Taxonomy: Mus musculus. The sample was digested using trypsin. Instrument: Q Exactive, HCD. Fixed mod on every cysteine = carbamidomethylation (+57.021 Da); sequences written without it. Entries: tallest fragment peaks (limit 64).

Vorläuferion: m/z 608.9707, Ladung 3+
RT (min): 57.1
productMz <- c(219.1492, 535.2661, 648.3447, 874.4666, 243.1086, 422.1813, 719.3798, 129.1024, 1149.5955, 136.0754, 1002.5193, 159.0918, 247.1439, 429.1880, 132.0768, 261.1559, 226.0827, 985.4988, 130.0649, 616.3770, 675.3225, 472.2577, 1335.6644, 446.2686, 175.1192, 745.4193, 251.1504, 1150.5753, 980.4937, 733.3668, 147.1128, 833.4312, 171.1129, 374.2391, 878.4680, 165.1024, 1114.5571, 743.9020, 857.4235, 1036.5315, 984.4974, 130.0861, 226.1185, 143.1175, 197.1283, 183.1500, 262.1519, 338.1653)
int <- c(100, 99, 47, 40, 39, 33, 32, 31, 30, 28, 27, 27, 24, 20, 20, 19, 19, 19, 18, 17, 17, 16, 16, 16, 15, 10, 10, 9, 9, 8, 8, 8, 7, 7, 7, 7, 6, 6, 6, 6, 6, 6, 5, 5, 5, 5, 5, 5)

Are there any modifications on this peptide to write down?
Yes. To be listed: a diglycine remnant of ubiquitin on K7.

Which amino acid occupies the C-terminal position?
R (arginine).

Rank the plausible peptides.
1. LGTDESK[GG]FNAILCSR: very strong

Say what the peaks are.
{"535.2661": "y4", "648.3447": "y5", "422.1813": "y3", "175.1192": "y1", "980.4937": "y8", "833.4312": "y7", "171.1129": "b2", "143.1175": "a2", "262.1519": "y2"}

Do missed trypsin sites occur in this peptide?
None.

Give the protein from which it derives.
Annexin A11 (Anxa11, P97384), residues 370 to 384.